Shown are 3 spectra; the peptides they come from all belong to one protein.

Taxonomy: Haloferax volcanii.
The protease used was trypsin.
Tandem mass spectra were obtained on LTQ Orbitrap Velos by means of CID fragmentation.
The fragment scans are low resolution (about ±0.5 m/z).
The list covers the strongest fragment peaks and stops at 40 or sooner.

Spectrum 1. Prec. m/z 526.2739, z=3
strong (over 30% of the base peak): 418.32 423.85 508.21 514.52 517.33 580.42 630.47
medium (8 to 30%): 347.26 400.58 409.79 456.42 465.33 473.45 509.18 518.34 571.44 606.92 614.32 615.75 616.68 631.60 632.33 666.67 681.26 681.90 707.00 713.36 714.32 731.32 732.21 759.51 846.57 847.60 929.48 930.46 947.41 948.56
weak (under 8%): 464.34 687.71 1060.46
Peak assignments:
347.26  y3
418.32  y4
517.33  y5
630.47  y6
759.51  y7
846.57  y8
423.85  y8²⁺
473.45  y9²⁺
681.26  y13²⁺
632.33  b6
731.32  b7
409.79  b8²⁺
947.41  b9
1060.46  b10
580.42  b11²⁺
615.75  b12²⁺
666.67  b13²⁺
464.34  y9-H2O²⁺
614.32  b6-H2O
713.36  b7-H2O
571.44  b11-H2O²⁺
606.92  b12-H2O²⁺
707.00  b14-H2O²⁺
518.34  y5 isotope
631.60  y6 isotope
714.32  b7-H2O isotope
847.60  y8 isotope
948.56  b9 isotope
First choice: NTETGEVSELVATVK
ID confidence: firm
Not ruled out: none in contention

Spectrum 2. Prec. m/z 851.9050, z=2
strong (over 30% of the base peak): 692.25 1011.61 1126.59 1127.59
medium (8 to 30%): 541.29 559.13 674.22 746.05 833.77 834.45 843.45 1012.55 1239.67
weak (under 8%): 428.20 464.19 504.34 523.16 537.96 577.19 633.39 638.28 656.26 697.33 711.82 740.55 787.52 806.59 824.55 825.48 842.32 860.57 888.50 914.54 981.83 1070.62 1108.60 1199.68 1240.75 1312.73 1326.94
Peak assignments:
504.34  y4
633.39  y5
843.45  y7
914.54  y8
1011.61  y9
1126.59  y10
1239.67  y11
464.19  b5
577.19  b6
692.25  b7
1070.62  b11
1199.68  b12
1312.73  b13
1108.60  y10-H2O
674.22  b7-H2O
842.32  b9-H2O
1012.55  y9 isotope
1127.59  y10 isotope
1240.75  y11 isotope
First choice: SSDSSIDPAPIELEDK
ID confidence: firm
Not ruled out: none in contention

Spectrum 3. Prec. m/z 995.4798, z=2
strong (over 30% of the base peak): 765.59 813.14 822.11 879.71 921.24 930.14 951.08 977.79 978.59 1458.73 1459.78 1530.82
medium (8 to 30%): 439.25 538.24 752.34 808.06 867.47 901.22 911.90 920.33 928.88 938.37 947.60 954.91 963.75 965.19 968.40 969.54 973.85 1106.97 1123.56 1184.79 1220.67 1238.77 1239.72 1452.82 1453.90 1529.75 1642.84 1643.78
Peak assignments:
1123.56  y11
1238.77  y12
1452.82  y14
439.25  b3
538.24  b4
752.34  b6
867.47  b7
938.37  b8
1458.73  b13
1529.75  b14
765.59  b14²⁺
1642.84  b15
822.11  b15²⁺
879.71  b16²⁺
930.14  b17²⁺
978.59  y9-NH3
1220.67  y12-H2O
920.33  b8-H2O
1239.72  y12 isotope
1453.90  y14 isotope
1530.82  b14 isotope
1643.78  b15 isotope
First choice: M[Oxidation]YQVDVDAGNHVLALDTI
ID confidence: firm
Not ruled out: none in contention

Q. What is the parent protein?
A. Glycine zipper family protein (JK351_18780, A0A8T5C5V1).

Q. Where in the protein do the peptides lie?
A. SSDSSIDPAPIELEDK (37-52), NTETGEVSELVATVK (69-83), MYQVDVDAGNHVLALDTI (275-292).

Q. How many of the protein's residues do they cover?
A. Out of 292 residues, 49; that is 17%.